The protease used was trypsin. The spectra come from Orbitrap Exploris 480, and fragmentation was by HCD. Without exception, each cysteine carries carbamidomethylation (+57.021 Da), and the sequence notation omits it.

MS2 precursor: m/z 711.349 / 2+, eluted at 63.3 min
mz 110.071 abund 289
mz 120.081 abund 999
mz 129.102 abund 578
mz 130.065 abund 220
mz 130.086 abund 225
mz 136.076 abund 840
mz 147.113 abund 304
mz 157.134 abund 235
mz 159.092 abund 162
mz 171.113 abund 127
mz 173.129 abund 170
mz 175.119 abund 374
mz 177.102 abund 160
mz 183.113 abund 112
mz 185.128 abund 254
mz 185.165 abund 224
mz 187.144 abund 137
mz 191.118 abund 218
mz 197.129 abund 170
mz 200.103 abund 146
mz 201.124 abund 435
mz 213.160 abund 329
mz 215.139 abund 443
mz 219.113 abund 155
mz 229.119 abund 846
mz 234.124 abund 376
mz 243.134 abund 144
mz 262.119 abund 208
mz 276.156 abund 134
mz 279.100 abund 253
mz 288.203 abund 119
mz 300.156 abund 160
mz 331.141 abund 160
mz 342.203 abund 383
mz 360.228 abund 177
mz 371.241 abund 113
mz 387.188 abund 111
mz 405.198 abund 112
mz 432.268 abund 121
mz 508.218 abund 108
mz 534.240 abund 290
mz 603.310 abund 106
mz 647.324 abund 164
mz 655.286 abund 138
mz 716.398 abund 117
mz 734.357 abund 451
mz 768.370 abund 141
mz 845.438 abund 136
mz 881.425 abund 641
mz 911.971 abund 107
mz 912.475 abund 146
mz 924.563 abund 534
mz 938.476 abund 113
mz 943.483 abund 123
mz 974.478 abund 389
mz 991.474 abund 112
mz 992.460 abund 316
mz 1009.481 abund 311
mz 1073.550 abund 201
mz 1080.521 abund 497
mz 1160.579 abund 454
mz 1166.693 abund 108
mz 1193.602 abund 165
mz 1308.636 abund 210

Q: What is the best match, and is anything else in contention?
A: NFSVEEIEEGIR - firm

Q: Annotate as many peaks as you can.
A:
Imm-F: 120.08
y1: 175.12
a2: 234.12
b2: 262.12
y2: 288.20
internal-EGI: 300.16
b3-H2O: 331.14
y5: 603.31
y6: 716.40
y7: 845.44
y8: 974.48
y9: 1073.55
y10: 1160.58